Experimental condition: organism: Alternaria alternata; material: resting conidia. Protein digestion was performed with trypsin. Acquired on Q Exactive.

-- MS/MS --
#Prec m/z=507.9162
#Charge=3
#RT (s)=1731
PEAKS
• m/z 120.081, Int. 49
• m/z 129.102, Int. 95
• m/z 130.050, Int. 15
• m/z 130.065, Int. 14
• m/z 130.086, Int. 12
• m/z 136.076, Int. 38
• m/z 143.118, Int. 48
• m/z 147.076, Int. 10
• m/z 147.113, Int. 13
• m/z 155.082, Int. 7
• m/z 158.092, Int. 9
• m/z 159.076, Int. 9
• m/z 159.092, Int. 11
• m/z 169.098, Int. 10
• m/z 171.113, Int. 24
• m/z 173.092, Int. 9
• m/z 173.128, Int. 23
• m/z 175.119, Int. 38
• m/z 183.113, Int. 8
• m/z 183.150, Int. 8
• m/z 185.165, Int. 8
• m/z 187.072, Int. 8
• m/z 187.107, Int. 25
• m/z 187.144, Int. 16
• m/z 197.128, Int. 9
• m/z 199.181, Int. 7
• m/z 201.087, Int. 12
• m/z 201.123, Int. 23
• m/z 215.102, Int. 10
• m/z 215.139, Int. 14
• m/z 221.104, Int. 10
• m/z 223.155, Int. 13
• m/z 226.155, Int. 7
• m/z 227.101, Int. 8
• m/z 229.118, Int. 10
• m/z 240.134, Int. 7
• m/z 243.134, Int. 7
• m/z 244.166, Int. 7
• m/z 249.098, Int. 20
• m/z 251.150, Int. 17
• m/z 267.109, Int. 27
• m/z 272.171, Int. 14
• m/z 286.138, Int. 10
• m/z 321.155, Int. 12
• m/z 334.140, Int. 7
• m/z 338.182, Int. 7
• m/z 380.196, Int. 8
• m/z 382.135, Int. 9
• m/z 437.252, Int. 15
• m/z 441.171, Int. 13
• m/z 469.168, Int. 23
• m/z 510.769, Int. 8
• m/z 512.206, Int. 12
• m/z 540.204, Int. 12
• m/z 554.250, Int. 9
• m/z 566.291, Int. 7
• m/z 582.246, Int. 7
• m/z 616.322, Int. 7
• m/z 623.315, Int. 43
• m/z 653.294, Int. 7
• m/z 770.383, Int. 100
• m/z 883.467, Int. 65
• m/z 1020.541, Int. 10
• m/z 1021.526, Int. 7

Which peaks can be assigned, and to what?
immonium F (120.081); immonium Y (136.076); a2 (143.118); y1-NH3 (158.092); internal-AS (159.076); b2 (171.113); y1 (175.119); internal-GE (187.072); internal-EV-CO (201.123); internal-HL-CO (223.155); internal-EV (229.118); b3-H2O (240.134); internal-EH-H2O (249.098); internal-HL (251.150); internal-EH (267.109); internal-GEV (286.138); y2-NH3 (321.155); internal-FGE (334.140); y2 (338.182); internal-EHL (380.196); internal-DEH (382.135); y3 (437.252); internal-SDEH (469.168); y8(2+) (510.769); y4 (566.291); y5 (623.315); y6 (770.383); y7 (883.467)

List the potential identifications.
- VASDEHLFGEVYR - 99%

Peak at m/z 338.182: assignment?
The ion y2 accounts for m/z 338.182: the last 2 residues (YR), charge 1+.

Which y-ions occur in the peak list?
y1, y2, y3, y4, y5, y6, y7 and y8.

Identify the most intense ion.
What appears at m/z 770.383 is y6, namely the last 6 residues (FGEVYR), charge 1+.

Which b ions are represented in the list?
b2.